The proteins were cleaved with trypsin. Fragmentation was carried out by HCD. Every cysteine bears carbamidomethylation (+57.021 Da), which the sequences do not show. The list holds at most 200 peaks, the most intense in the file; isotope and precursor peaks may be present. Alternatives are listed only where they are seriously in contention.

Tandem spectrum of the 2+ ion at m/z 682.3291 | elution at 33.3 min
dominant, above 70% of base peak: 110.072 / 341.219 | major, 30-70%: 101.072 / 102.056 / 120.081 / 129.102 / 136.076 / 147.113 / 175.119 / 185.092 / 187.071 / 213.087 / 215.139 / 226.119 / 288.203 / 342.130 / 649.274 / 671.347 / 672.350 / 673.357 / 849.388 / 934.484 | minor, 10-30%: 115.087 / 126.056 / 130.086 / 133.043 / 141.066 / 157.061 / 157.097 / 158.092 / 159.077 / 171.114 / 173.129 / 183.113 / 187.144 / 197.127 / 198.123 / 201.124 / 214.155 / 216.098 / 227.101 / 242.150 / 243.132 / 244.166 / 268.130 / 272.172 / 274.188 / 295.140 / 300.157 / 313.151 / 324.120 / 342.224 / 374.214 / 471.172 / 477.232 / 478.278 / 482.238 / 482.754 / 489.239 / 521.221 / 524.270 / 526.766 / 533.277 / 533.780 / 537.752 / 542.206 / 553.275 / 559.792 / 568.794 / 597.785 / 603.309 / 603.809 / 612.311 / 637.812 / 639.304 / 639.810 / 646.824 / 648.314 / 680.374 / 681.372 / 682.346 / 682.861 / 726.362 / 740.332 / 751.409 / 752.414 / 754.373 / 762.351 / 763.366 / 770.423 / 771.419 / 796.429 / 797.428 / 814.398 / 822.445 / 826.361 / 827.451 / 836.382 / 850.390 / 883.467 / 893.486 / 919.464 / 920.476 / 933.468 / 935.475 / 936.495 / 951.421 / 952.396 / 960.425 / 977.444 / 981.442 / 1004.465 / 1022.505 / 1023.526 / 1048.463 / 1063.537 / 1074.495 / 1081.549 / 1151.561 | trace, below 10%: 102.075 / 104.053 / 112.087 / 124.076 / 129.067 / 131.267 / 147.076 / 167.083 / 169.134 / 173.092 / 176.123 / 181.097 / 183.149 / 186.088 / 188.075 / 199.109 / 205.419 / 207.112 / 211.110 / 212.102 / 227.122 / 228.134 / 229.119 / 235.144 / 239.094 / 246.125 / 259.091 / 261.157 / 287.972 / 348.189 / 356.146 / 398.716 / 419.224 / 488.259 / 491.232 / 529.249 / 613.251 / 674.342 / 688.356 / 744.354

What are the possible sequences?
DPEEAASSVHPPK
Probability correct: 99%
Alternative assignments: nothing close

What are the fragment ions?
102.056 (imm E), 110.072 (imm H), 129.102 (y1-H2O), 130.086 (y1-NH3), 147.113 (y1), 185.092 (a2), 213.087 (b2), 244.166 (y2), 324.120 (b3-H2O), 341.219 (y3), 342.130 (b3), 342.224 (y3+i), 356.146 (int. PEE), 471.172 (b4), 478.278 (y4), 542.206 (b5), 613.251 (b6), 751.409 (y7), 752.414 (y7+i), 822.445 (y8), 893.486 (y9), 1151.561 (y11)